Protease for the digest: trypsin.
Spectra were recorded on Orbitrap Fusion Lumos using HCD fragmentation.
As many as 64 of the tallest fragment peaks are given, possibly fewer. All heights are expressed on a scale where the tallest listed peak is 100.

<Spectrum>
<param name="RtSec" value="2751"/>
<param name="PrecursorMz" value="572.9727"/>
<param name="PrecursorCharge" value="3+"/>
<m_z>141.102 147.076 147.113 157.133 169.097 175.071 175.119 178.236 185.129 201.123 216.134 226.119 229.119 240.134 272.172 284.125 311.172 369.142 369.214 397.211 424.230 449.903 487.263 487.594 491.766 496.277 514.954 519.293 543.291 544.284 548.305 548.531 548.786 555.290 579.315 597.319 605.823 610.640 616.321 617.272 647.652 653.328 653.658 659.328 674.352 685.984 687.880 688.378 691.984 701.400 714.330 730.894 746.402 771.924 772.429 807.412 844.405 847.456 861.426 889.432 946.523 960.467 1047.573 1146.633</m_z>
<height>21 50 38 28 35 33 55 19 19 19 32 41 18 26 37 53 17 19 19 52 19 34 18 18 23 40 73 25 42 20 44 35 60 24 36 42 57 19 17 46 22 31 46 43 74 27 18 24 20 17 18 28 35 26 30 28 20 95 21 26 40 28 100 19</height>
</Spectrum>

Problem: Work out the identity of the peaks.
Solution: 147.113: y1 +K | 746.402: y6 | 847.456: y7 +T | 424.230: y7²⁺ | 946.523: y8 +V | 1047.573: y9 +T | 1146.633: y10 +V | 687.880: y12²⁺ +DL | 771.924: y14²⁺ +PA | 514.954: y14³⁺ | 175.071: b2 +SS | 147.076: a2 | 284.125: int PAD | 397.211: int PADL | 496.277: int PADLV | 688.378: y12²⁺ isotope | 772.429: y14²⁺ isotope

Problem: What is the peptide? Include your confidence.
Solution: {"SSPADLVTVTDQKVEK": "almost certain, 99%"}